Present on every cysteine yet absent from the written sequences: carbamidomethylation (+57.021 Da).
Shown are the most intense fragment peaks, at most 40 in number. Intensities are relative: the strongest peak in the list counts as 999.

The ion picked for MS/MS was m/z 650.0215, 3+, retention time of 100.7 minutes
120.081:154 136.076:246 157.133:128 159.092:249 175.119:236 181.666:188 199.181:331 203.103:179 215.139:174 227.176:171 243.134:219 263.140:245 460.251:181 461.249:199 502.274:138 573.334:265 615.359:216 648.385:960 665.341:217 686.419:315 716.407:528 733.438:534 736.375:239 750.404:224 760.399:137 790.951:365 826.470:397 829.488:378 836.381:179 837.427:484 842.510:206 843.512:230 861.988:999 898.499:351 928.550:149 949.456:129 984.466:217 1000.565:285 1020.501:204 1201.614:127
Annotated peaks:
| m/z | ion |
|---|---|
| 175.119 | y1 |
| 615.359 | y5 |
| 716.407 | y6 |
| 829.488 | y7 |
| 928.550 | y8 |
| 836.381 | b7 |
| 949.456 | b8 |
| 1020.501 | b9 |
| 136.076 | Imm-Y |
Candidates, best first:
1. DKDQSYVLAVLTAQQLR	0.90
Modified residues: none
Elemental formula: C85H142N24O28
Mass error: +0.1 ppm
Share of listed intensity explained: 20%
Backbone bonds with an ion: 7 of 16
From protein: tRNA-specific 2-thiouridylase MnmA (mnmA, P9WJS5)
Position in protein: 142-158
Residues the ladder does not order: D1-V7, A13-L16

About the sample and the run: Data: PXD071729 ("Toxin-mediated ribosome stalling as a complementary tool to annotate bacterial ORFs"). Organism(s): Mycobacterium tuberculosis H37Rv. Proteolytic enzyme: trypsin. Mass spectrometer used: Orbitrap Eclipse.